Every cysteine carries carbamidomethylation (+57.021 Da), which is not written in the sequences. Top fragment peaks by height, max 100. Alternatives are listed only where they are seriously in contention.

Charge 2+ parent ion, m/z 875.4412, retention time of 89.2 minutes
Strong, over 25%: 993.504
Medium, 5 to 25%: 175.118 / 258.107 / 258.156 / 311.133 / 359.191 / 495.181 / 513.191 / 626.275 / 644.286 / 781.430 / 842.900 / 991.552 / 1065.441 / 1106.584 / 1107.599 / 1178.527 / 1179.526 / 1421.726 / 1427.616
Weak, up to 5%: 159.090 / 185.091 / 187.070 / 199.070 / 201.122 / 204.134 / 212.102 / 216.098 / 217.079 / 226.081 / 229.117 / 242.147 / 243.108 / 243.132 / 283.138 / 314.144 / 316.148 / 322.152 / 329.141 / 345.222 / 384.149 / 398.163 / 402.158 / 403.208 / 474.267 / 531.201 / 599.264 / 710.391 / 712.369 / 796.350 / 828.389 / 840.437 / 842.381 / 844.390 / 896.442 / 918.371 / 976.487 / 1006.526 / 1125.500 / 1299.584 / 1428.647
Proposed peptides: {"EGAASDLIPDAHVEGLR": "99%"}
PTMs: none | Calculated mass: 1748.8693 Da | Matched intensity: 51% | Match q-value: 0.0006 | Precursor neutral mass: 1748.868 Da
Marked peaks: y9 993.50 | y7 781.43 | y1 175.12 | y10 1106.58 | b6-H2O 513.19 | b7 644.29 | b4-H2O 311.13 | y13 1421.73 | b3 258.11 | b7-H2O 626.28 | int SDL 316.15 | int DL-CO 201.12 | y3 345.22 | y6 710.39 | b5-H2O 398.16 | y9-NH3 976.49 | int DL 229.12 | b2 187.07 | y4 474.27 | b6 531.20 | b4 329.14

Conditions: Protease for the digest: trypsin. Acquisition instrument: Q Exactive.